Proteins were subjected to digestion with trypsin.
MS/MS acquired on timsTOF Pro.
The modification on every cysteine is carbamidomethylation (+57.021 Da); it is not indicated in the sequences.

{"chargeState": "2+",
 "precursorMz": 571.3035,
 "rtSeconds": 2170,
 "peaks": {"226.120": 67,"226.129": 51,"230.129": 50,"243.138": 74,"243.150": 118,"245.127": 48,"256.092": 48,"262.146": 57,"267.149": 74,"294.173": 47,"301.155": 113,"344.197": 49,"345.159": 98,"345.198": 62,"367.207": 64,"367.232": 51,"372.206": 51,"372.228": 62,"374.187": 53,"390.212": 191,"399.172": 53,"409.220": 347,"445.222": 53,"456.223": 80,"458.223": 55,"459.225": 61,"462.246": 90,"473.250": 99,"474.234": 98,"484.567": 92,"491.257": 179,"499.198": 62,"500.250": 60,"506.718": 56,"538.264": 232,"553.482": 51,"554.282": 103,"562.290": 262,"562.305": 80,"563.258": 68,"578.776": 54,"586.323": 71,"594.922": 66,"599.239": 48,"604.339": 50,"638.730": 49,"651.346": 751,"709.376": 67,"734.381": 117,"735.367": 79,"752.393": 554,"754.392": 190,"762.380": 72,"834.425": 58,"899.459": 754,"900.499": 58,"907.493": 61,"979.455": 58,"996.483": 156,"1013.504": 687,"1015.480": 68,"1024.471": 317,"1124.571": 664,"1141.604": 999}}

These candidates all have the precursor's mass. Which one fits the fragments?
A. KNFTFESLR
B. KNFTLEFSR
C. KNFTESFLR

Result: B, KNFTLEFSR. Per candidate, the matched b and y ions number 6 for A, 10 for B and 6 for C.

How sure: 0.99
Fragment matches: y2 at 262.146 | y3 at 409.220 | y4 at 538.264 | y5 at 651.346 | y6 at 752.393 | y7 at 899.459 | y8 at 1013.504 | b3 at 390.212 | b4 at 491.257 | b5 at 604.339 | y2-NH3 at 245.127 | y6-H2O at 734.381 | y6-NH3 at 735.367 | y8-NH3 at 996.483 | b2-NH3 at 226.120 | b3-H2O at 372.206 | b4-H2O at 473.250 | b4-NH3 at 474.234 | b5-H2O at 586.323 | parent-H2O²⁺ at 562.305 | parent at 1141.604